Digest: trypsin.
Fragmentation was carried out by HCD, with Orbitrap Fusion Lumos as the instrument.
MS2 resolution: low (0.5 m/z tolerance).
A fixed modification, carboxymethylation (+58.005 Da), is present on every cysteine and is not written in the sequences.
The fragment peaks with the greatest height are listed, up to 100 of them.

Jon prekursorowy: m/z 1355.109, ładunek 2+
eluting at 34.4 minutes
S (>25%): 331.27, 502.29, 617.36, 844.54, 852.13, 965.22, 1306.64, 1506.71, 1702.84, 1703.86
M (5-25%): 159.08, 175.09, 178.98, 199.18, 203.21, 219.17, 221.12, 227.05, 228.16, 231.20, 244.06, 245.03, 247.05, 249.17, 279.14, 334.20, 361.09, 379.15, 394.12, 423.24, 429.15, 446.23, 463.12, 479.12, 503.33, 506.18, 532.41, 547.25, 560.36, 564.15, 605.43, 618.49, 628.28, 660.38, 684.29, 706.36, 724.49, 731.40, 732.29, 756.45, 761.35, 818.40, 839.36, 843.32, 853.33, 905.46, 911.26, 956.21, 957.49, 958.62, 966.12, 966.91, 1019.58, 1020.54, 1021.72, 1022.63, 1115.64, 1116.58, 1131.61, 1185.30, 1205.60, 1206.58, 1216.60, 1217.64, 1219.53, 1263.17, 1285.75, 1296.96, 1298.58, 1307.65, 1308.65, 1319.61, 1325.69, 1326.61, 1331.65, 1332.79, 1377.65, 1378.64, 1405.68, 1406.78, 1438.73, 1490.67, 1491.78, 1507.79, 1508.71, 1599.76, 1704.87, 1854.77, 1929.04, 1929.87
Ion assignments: y3 +SPK = 331.27; y4 +N[Deamidated] = 446.23; y5 +G = 503.33; y6 +N = 617.36; y7 +N = 731.40; y8 +L = 844.54; y9 +L = 957.49; y11 +GT = 1115.64; y12 +T = 1216.60; y13 +C = 1377.65; y14 +I = 1490.67; y18 = 1854.77; b2 +M[Oxidation]V = 247.05; b3 +F = 394.12; b12 = 1219.53; y4-NH3 = 429.15; y15-H2O++ = 818.40; a2 = 219.17; y6 isotope = 618.49; y7 isotope = 732.29; y9 isotope = 958.62; y11 isotope = 1116.58; y12 isotope = 1217.64; y13 isotope = 1378.64; y14 isotope = 1491.78
Candidate sequences:
1. M[Oxidation]VFTSSADGGSYICTGTLLNNGN[Deamidated]SPK | 0.55
2. M[Oxidation]VFTSSADGGSYICTGTLLNN[Deamidated]GNSPK | 0.45
The site of the modification is ambiguous.
Measured neutral mass: 2708.203 Da